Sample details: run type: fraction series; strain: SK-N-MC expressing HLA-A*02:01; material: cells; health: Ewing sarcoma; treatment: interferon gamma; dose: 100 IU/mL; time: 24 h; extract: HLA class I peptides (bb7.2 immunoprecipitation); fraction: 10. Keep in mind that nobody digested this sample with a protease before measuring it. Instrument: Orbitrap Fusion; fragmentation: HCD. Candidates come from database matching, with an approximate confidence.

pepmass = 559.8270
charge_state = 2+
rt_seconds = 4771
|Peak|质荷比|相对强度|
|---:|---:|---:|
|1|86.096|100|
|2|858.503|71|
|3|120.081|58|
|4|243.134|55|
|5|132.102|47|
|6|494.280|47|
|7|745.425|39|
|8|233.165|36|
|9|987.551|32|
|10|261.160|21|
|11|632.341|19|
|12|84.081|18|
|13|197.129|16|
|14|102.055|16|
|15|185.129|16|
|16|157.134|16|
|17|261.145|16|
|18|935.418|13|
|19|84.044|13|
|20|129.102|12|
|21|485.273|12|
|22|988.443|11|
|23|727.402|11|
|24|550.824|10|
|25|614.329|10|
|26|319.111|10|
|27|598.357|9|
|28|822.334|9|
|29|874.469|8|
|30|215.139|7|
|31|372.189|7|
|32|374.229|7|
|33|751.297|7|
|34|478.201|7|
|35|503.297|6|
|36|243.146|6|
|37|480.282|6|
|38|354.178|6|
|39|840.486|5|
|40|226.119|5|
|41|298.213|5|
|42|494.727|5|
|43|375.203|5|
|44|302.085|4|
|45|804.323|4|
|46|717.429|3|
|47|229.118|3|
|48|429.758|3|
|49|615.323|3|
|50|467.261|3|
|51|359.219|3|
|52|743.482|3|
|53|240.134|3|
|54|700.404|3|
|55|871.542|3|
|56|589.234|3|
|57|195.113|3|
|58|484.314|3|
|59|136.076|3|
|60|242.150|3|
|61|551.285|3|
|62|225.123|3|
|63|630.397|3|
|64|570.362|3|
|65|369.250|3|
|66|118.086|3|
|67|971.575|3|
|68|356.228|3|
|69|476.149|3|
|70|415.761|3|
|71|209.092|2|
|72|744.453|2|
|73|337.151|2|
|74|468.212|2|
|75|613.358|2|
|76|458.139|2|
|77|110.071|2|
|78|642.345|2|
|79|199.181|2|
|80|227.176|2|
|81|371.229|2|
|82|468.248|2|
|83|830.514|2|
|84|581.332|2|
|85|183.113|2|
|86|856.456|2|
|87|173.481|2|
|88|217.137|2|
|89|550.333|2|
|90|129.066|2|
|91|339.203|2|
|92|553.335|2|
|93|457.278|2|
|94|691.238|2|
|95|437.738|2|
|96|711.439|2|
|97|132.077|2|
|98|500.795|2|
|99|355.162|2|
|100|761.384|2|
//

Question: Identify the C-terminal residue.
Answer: L/I = leucine or isoleucine.

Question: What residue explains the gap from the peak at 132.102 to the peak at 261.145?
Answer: Here the gap is 129.043, a match for glutamate (E) with its residue mass of 129.043.

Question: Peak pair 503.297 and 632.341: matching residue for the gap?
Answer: Delta = 129.044; match: glutamate (E) (residue mass 129.043).

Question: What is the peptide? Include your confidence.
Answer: FLNKEILEL [very high, 99%]

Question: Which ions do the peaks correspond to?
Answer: {"y1": 132.102, "y2": 261.145, "y3": 374.229, "y6": 744.453, "y8": 971.575, "b2": 261.160, "b3": 375.203, "b4": 503.297, "b5": 632.341, "b6": 745.425, "b7": 858.503, "b7 2+": 429.758, "b8": 987.551, "b8 2+": 494.280, "y2-H2O": 243.134, "b5-H2O": 614.329, "b8-H2O 2+": 485.273, "a2": 233.165, "a6": 717.429, "a7": 830.514, "p-H2O 2+": 550.824, "int. IL-CO": 199.181, "int. IL": 227.176, "int. NK": 243.146, "int. NKE-H2O": 354.178, "int. LNK": 356.228, "int. KEI": 371.229, "int. NKE": 372.189, "int. KEIL": 484.314, "imm. E-H2O": 84.044, "imm. K-NH3": 84.081, "imm. L/I": 86.096, "imm. E": 102.055, "imm. F": 120.081}

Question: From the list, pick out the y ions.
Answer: y1, y2, y3, y6 and y8.